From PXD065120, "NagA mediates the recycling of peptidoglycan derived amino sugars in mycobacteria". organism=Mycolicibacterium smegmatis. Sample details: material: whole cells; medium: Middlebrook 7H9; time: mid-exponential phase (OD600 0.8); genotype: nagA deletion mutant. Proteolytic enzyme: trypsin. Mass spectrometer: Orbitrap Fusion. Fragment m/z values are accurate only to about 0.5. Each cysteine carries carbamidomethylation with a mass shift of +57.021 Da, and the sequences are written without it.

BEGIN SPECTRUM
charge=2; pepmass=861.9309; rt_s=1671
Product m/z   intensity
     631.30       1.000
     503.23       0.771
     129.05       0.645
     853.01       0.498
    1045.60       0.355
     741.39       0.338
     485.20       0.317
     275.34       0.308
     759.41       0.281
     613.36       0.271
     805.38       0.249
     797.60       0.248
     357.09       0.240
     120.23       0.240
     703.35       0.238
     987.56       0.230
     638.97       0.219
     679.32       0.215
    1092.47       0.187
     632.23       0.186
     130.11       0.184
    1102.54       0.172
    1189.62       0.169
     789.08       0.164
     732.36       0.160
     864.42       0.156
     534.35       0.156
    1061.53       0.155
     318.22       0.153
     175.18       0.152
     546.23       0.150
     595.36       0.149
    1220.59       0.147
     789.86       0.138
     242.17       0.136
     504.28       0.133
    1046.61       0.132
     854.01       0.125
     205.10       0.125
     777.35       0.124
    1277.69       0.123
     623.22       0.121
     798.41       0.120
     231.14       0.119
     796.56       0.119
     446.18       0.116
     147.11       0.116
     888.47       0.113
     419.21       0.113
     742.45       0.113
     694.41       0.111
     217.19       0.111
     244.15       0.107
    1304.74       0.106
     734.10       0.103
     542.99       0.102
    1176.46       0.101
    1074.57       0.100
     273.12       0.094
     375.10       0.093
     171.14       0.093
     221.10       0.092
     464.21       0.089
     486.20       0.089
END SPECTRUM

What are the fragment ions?
imm F = 120.23, y1-H2O = 129.05, y1 = 147.11, b2 = 242.17, y2-H2O = 244.15, b4 = 446.18, y5-H2O = 485.20, y5-H2O M+1 = 486.20, y5 = 503.23, y5 M+1 = 504.28, y6-H2O = 613.36, y6 = 631.30, y6 M+1 = 632.23, b7-NH3 = 732.36, y14 2+ = 741.39, b15 2+ or y15-H2O 2+ = 789.08, precursor-H2O 2+ = 853.01, b8 = 864.42, y10 = 1061.53, b10-H2O = 1074.57, b10 = 1092.47, y11 = 1176.46, b11 = 1220.59, y12 = 1277.69

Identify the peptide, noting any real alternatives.
#1 KLGFTDSDVEKPGSDK [99%]

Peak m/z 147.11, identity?
You are looking at y1 at m/z 147.11, which corresponds to the last residue (K), charge 1+.

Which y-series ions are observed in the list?
y1, y5, y6, y10, y11, y12 and y14.